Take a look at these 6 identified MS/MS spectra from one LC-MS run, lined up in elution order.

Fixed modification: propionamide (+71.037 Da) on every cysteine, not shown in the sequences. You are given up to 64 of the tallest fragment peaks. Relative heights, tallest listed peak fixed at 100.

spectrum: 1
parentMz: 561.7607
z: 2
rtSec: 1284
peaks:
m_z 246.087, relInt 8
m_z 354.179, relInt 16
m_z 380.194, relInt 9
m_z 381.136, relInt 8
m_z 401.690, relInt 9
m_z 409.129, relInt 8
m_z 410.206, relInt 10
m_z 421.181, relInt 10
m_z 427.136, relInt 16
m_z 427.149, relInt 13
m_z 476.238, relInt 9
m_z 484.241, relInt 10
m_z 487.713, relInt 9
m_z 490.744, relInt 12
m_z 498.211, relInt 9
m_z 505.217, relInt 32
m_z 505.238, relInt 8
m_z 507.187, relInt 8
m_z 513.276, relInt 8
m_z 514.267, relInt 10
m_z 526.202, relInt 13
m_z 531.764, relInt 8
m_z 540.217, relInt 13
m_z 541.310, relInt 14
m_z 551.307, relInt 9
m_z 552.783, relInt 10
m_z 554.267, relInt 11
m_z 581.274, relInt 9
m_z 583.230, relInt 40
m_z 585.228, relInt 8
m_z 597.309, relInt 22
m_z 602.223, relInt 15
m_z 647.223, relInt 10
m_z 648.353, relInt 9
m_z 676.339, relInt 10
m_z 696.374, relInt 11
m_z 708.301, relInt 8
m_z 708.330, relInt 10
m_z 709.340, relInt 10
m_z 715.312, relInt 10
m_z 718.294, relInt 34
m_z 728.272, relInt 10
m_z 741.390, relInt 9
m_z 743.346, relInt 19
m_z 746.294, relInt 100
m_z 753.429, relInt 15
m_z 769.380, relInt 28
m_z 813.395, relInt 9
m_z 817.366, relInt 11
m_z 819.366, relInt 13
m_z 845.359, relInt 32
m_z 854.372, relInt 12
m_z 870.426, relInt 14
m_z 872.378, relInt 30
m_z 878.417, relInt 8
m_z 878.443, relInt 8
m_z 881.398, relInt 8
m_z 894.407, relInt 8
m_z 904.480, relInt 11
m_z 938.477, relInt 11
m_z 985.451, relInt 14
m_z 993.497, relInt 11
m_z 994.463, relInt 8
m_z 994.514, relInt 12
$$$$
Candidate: HDCVGYVMK, probability 0.99
Elemental formula: C48H75N13O14S2
Share of listed intensity explained: 37%
Backbone bonds with an ion: 7 of 8
From protein: Ubiquitin carboxyl-terminal hydrolase 11 (USP11, P51784)
Protein's organism: Homo sapiens
What each peak is:
  746.294 b6
  583.230 b5
  718.294 a6
  845.359 b7
  597.309 y5
  427.136 b3
  985.451 y8
  870.426 y7
  526.202 b4
  696.374 y6
  817.366 a7
  728.272 b6-H2O
  498.211 a4
  409.129 b3-H2O

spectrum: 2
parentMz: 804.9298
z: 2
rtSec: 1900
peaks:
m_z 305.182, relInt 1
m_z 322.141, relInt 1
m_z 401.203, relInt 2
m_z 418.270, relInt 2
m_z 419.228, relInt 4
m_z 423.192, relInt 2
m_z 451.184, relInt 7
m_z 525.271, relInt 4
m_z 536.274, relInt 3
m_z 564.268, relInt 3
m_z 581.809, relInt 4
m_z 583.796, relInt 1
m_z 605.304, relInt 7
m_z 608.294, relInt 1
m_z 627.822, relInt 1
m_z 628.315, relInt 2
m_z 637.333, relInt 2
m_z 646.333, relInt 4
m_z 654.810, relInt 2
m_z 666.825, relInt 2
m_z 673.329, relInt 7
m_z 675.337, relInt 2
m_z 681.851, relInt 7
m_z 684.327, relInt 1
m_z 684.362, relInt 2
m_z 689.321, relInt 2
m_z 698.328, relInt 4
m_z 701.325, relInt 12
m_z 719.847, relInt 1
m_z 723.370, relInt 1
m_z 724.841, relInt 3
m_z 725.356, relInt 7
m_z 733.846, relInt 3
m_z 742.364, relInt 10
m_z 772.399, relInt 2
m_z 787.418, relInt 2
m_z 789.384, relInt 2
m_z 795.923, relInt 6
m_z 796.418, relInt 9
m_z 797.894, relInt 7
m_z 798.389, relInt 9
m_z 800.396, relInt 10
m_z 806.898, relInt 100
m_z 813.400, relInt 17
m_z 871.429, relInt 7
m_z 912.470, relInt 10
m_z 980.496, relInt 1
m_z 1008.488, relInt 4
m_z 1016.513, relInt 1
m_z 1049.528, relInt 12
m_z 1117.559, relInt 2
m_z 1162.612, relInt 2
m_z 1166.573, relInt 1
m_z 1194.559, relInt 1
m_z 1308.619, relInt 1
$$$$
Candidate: QLIHTFQAHDSAIK, probability 0.90
Elemental formula: C72H113N21O21
Share of listed intensity explained: 8%
Backbone bonds with an ion: 6 of 13
From protein: DmX-like protein 2 (DMXL2, Q8TDJ6)
Protein's organism: Homo sapiens
What each peak is:
  796.418 p-NH3^2
  795.923 p-H2O^2
  675.337 b12^2
  684.362 y12^2
  418.270 y4
  1117.559 y10
  666.825 b12-NH3^2
  627.822 y11^2
  1016.513 y9
  723.370 b6-NH3

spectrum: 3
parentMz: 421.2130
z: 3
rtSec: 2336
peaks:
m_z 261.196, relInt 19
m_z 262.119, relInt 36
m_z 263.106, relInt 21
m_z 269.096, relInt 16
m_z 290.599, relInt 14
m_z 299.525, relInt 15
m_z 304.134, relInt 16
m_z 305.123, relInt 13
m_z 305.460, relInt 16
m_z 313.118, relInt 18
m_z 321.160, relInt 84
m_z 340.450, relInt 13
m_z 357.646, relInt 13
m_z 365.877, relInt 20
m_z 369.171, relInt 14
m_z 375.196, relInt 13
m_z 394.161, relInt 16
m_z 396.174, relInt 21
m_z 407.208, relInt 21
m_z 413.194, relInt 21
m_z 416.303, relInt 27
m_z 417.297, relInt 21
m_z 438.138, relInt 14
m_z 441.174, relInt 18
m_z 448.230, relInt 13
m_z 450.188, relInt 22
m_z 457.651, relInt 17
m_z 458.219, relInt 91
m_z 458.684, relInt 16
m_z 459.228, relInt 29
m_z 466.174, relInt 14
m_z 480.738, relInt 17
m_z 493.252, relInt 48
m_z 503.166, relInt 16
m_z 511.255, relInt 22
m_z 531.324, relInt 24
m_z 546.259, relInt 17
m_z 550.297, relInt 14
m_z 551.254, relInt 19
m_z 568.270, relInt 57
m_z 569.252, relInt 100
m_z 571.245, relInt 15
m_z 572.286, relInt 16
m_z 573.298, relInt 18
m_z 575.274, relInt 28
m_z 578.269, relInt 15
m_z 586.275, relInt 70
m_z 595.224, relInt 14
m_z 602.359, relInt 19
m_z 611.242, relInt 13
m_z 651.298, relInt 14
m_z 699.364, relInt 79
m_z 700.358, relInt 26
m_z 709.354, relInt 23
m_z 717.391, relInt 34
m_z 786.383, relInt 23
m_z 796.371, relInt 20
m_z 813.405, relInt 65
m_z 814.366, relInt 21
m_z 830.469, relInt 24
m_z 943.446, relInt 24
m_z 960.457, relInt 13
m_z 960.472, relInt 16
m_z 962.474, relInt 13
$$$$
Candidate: LGMFNIQHCK, probability 0.99
Elemental formula: C55H88N16O14S2
Share of listed intensity explained: 46%
Backbone bonds with an ion: 7 of 9
From protein: Alpha-1-antitrypsin (SERPINA1, P01009)
Protein's organism: Homo sapiens
What each peak is:
  569.252 y4-NH3
  458.219 y3
  321.160 y2
  699.364 y5
  586.275 y4
  813.405 y6
  568.270 y4-H2O
  493.252 internal NIQH
  943.446 y7-NH3
  786.383 b7-H2O
  407.208 y6^2
  796.371 y6-NH3
  480.738 y7^2
  546.259 y8^2
  960.472 y7
  304.134 y2-NH3

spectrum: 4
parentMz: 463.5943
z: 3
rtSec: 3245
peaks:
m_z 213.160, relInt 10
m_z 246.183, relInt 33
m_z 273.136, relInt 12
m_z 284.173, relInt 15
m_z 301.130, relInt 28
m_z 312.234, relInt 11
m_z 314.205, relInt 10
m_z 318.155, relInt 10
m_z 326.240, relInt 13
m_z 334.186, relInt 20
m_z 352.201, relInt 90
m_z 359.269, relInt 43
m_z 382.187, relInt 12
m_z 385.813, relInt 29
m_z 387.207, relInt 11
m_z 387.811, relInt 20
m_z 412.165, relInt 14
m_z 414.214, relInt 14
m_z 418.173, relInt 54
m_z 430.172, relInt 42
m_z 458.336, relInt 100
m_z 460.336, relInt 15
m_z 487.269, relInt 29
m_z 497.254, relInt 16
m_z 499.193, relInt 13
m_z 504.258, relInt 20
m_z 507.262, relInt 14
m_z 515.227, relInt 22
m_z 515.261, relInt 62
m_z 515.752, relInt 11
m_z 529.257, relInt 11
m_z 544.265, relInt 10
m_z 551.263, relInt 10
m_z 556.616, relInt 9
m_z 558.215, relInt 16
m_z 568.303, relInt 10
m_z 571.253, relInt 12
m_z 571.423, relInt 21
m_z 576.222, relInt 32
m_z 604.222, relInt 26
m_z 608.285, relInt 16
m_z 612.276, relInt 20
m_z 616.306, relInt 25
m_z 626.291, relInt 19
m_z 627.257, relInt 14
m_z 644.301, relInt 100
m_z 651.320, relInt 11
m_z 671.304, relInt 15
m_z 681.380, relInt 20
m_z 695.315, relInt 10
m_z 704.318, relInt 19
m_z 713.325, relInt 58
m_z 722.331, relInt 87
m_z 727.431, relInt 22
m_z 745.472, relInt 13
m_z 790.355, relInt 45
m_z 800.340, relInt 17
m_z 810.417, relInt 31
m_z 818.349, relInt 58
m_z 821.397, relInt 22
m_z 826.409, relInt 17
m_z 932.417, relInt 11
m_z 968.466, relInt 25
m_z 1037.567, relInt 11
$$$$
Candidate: TLHYECIVLVK, probability 0.99
Elemental formula: C64H105N15O17S
Share of listed intensity explained: 49%
Backbone bonds with an ion: 7 of 10
From protein: ADP-sugar pyrophosphatase (NUDT5, Q9UKK9)
Protein's organism: Homo sapiens
What each peak is:
  458.336 y4
  644.301 b5
  352.201 b3
  515.261 b4
  818.349 b6
  790.355 a6
  359.269 y3
  430.172 internal HYE
  246.183 y2
  487.269 a4
  604.222 internal HYEC
  571.423 y5
  334.186 b3-H2O
  626.291 b5-H2O
  800.340 b6-H2O
  497.254 b4-H2O
  414.214 internal LHY
  412.165 internal HYE-H2O
  745.472 y6
  1037.567 y8
  387.207 internal CIV
  515.752 b8^2

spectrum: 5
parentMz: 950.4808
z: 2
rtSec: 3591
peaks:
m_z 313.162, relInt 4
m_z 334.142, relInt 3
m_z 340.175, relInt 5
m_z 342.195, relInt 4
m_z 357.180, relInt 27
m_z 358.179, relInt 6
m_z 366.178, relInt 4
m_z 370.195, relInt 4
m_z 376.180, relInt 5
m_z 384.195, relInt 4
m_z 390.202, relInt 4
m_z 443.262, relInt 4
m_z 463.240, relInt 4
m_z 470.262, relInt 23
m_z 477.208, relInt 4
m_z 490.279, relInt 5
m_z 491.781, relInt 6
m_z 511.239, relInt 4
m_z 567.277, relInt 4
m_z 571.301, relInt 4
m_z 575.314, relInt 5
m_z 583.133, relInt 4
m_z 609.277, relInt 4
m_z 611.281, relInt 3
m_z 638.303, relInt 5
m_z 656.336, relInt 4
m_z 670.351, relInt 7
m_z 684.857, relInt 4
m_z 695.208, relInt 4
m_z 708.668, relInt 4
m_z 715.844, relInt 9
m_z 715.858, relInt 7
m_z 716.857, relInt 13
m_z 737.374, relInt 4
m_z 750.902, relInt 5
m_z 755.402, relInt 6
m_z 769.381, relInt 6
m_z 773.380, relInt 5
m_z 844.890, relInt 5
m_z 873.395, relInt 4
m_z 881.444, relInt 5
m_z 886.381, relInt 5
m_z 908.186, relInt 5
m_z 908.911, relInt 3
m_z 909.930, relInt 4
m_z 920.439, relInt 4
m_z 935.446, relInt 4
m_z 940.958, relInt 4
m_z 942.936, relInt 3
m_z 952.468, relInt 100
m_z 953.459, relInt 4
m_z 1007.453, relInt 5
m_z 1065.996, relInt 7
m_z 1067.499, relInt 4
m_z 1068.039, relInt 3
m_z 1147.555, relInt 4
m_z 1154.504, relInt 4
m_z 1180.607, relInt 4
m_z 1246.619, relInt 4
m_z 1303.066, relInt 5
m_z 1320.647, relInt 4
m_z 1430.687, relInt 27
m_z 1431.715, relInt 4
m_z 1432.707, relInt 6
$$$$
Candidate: QDLLPADQAQVLNEM(+15.99)AK, probability 0.90
Elemental formula: C80H134N22O29S
Share of listed intensity explained: 44%
Backbone bonds with an ion: 5 of 16
From protein: Protein TMED8 (TMED8, Q6PL24)
Protein's organism: Homo sapiens
What each peak is:
  952.468 b9
  1430.687 y13
  357.180 b3
  470.262 b4
  715.844 y13^2
  881.444 b8
  477.208 y4-NH3
  935.446 b9-NH3
  1147.555 y10

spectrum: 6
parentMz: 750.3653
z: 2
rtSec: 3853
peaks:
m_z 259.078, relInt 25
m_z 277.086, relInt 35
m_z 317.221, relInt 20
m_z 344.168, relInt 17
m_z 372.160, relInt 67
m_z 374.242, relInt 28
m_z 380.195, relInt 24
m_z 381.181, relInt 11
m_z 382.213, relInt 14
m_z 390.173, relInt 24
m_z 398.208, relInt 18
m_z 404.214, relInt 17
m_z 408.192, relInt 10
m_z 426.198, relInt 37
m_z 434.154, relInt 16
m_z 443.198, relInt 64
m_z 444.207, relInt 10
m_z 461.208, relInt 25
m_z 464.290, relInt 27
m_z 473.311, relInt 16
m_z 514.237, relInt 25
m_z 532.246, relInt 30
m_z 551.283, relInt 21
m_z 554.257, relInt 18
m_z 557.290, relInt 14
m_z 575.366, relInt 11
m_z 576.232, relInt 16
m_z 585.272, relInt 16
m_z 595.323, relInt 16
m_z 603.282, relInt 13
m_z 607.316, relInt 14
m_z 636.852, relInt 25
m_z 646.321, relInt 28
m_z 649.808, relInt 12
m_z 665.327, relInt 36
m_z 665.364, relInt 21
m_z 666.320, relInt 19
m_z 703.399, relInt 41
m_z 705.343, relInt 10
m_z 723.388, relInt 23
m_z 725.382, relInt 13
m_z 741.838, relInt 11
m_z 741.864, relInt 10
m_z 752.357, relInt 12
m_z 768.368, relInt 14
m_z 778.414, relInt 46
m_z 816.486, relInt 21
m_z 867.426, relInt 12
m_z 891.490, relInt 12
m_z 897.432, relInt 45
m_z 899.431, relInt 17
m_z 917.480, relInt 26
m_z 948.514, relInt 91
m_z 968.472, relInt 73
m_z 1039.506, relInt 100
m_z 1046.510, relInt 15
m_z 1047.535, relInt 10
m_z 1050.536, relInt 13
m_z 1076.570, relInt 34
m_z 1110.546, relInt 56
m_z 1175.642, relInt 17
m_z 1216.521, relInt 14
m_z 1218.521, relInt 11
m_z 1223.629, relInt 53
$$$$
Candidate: EM(+15.99)LAAACQMFLGK, probability 0.99
Elemental formula: C64H106N16O19S3
Share of listed intensity explained: 47%
Backbone bonds with an ion: 9 of 12
From protein: Flotillin-1 (FLOT1, O75955)
Protein's organism: Homo sapiens
What each peak is:
  1039.506 y9
  968.472 y8
  372.160 b3-H2O
  443.198 b4-H2O
  1110.546 y10
  1223.629 y11
  897.432 y7
  277.086 b2
  532.246 b5
  464.290 y4
  259.078 b2-H2O
  514.237 b5-H2O
  461.208 b4
  390.173 b3
  723.388 y6
  317.221 y3
  585.272 b6-H2O
  434.154 internal CQM
  595.323 y5
  603.282 b6
  741.838 p-NH3^2

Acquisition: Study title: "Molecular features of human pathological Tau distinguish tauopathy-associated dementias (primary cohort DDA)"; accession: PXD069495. organism=Homo sapiens. Pathological Tau was isolated from post-mortem brains of people with different tauopathies (Alzheimer disease, familial AD, chronic traumatic encephalopathy, corticobasal degeneration, Pick's disease, progressive supranuclear palsy, dementia with Lewy bodies) and healthy controls to map disease-specific post-translational modifications. This subset holds data-dependent acquisition runs of sarkosyl-insoluble Tau fractions from Alzheimer disease and chronic traumatic encephalopathy cases. Recorded for this sample: material: cerebral cortex; clinical group: chronic traumatic encephalopathy; extract: sarkosyl-insoluble fraction. Proteins were cut into peptides with trypsin. Source instrument: timsTOF Pro.